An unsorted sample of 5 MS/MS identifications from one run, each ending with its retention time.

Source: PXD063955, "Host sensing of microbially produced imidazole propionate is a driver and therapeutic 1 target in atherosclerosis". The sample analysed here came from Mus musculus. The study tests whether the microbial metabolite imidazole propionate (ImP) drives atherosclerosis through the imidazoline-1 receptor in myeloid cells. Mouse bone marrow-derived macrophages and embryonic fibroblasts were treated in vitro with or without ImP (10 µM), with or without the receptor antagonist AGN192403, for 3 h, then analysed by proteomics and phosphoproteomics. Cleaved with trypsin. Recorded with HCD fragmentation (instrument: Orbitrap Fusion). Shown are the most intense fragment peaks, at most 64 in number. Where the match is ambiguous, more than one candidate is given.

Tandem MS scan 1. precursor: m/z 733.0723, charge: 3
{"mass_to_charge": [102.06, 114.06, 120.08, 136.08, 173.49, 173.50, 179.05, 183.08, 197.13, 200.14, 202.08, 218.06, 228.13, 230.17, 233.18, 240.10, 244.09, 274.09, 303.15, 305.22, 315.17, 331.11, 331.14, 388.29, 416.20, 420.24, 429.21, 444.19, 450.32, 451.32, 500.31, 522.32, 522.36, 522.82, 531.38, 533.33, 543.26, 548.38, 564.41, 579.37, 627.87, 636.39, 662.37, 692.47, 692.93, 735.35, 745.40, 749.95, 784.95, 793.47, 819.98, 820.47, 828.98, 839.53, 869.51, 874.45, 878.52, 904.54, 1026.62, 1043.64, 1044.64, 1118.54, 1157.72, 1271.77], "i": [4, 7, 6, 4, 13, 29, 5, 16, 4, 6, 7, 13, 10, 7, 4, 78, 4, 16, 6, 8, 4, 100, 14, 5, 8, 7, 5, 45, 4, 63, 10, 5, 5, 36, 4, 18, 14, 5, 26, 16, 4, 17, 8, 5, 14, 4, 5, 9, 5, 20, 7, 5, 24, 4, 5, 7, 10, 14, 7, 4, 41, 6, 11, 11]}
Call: (tmtpro)-DIPN(deam)ENELQFQIK(tmtpro) (confidence 0.95)
Fragment ions:
y1: 451.32
y2: 564.41
y3: 692.47
y4: 839.53
b1: 420.24
b2: 533.33
b4: 745.40
b5: 874.45
imm. E: 102.06
imm. F: 120.08
tag ion: 305.22
Retention time: 213.8 min

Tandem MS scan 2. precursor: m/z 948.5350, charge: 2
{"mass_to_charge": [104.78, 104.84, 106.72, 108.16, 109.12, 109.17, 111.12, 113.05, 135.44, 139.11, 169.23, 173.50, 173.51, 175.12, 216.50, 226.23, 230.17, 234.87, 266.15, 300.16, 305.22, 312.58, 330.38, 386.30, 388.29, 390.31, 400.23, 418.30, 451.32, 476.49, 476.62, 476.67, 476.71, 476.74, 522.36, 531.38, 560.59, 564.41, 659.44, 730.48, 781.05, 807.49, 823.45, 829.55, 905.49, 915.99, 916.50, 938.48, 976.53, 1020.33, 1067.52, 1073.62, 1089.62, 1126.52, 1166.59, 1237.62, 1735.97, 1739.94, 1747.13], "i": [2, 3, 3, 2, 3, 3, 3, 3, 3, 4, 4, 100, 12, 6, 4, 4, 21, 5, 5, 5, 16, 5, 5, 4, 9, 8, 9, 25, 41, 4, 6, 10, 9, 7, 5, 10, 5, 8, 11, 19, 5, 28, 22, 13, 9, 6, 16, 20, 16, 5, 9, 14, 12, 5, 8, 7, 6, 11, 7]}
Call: (tmtpro)-LLQAVEN(deam)GDAEK(tmtpro) (confidence 0.99)
Fragment ions:
y1: 451.32
y5: 823.45
y6: 938.48
y7: 1067.52
y8: 1166.59
y9: 1237.62
b1: 418.30
b2: 531.38
b3: 659.44
b4: 730.48
b5: 829.55
b7: 1073.62
a1: 390.31
internal AVE: 300.16
tag ion: 305.22
Retention time: 152.8 min

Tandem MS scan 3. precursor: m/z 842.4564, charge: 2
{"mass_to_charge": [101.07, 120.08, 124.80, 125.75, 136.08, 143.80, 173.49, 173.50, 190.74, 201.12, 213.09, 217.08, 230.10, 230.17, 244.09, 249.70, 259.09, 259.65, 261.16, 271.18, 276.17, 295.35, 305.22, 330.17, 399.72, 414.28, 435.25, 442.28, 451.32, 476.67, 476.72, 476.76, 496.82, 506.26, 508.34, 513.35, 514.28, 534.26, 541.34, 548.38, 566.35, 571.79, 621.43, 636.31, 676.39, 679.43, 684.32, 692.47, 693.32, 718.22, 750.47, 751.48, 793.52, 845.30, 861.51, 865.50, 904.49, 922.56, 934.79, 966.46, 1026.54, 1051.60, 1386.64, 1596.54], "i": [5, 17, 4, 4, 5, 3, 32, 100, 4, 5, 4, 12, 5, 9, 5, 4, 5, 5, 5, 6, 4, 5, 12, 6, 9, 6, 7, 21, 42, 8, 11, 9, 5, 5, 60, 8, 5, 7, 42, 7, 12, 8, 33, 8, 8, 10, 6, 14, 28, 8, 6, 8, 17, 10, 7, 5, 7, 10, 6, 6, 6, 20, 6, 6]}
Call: TDIFGVEETAIGK(tmtpro) (confidence 0.99)
Fragment ions:
y1: 451.32
y2: 508.34
y3: 621.43
y4: 692.47
y5: 793.52
y6: 922.56
y7: 1051.60
b2: 217.08
b3: 330.17
b5: 534.26
a5: 506.26
imm. F: 120.08
tag ion: 305.22
Retention time: 193.7 min

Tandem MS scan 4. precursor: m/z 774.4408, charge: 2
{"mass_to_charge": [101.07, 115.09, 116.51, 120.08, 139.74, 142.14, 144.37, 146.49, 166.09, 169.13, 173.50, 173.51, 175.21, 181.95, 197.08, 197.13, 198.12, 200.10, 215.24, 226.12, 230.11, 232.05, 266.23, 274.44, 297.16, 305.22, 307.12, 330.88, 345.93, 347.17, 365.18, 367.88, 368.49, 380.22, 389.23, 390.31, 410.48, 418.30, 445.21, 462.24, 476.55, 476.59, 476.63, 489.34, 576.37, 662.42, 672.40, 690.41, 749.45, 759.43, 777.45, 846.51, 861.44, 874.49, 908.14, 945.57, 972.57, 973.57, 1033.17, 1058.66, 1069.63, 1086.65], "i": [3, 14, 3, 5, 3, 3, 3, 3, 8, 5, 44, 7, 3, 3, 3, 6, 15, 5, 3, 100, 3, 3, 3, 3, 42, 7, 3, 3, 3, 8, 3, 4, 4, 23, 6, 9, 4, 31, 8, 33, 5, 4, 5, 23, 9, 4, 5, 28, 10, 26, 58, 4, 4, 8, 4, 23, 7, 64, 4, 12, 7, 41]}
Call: (tmtpro)-LASNSPVLPQAF (confidence 0.99)
Fragment ions:
y1: 166.09
y3: 365.18
y4: 462.24
b1: 418.30
b2: 489.34
b3: 576.37
b4: 690.41
b5: 777.45
b6: 874.49
b7: 973.57
b8: 1086.65
y3-H2O: 347.17
y4-NH3: 445.21
b4-H2O: 672.40
b5-H2O: 759.43
b8-NH3: 1069.63
a1: 390.31
a4: 662.42
a5: 749.45
a7: 945.57
a8: 1058.66
internal PV-CO: 169.13
internal PV: 197.13
internal PQ-CO: 198.12
internal QA: 200.10
internal PQ: 226.12
internal PQA: 297.16
imm. Q: 101.07
imm. F: 120.08
tag ion: 305.22
Retention time: 252.7 min

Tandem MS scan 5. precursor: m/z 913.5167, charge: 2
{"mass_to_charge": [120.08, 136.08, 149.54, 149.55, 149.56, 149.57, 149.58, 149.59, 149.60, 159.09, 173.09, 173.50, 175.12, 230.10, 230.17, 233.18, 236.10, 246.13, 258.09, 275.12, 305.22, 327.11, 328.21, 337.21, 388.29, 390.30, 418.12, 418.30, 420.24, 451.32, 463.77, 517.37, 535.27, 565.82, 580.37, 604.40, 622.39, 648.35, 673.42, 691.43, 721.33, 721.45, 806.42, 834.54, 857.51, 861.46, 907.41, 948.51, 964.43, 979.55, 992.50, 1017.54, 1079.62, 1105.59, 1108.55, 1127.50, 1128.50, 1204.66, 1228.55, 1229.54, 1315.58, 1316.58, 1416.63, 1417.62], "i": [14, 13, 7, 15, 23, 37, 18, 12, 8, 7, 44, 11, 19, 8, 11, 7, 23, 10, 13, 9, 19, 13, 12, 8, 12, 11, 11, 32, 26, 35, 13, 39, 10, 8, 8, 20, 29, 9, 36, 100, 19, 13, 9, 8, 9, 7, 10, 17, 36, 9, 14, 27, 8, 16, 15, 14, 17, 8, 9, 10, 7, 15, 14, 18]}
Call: (tmtpro)-N(deam)DIVNMLVGNK(tmtpro) (confidence 0.99)
Fragment ions:
y1: 451.32
y3: 622.39
y4: 721.45
y5: 834.54
y7: 1079.62
b1: 420.24
b2: 535.27
b3: 648.35
b5: 861.46
b6: 992.50
b7: 1105.59
b8: 1204.66
tag ion: 305.22
Retention time: 258.8 min